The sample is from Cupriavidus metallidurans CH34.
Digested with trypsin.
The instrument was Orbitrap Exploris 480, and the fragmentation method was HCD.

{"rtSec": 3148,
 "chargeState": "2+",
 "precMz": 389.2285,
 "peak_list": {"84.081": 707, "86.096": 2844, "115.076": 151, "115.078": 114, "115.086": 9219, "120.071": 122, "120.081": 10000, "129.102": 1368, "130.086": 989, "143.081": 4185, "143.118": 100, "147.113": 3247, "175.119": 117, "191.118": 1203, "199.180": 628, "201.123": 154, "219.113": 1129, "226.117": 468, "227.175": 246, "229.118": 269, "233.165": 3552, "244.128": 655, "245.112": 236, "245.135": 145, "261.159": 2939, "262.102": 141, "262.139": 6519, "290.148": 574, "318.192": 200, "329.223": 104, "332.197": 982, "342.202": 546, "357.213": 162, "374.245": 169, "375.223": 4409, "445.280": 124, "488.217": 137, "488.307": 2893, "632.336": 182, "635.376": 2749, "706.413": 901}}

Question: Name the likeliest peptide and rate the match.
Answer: AAFLIDK 99%

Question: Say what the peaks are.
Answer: 147.113 is y1 | 262.139 is y2 | 375.223 is y3 | 488.307 is y4 | 635.376 is y5 | 318.192 is y5(2+) | 706.413 is y6 | 143.081 is b2 | 290.148 is b3 | 129.102 is y1-H2O | 130.086 is y1-NH3 | 244.128 is y2-H2O | 245.112 is y2-NH3 | 357.213 is y3-H2O | 115.086 is a2 | 191.118 is internal AF-CO | 199.180 is internal LI-CO | 201.123 is internal ID-CO | 219.113 is internal AF | 227.175 is internal LI | 229.118 is internal ID | 233.165 is internal FL-CO | 261.159 is internal FL | 332.197 is internal AFL | 342.202 is internal LID | 374.245 is internal FLI | 445.280 is internal AFLI | 84.081 is K-NH3 immonium | 86.096 is L/I immonium | 120.081 is F immonium

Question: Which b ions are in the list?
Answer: b2 and b3.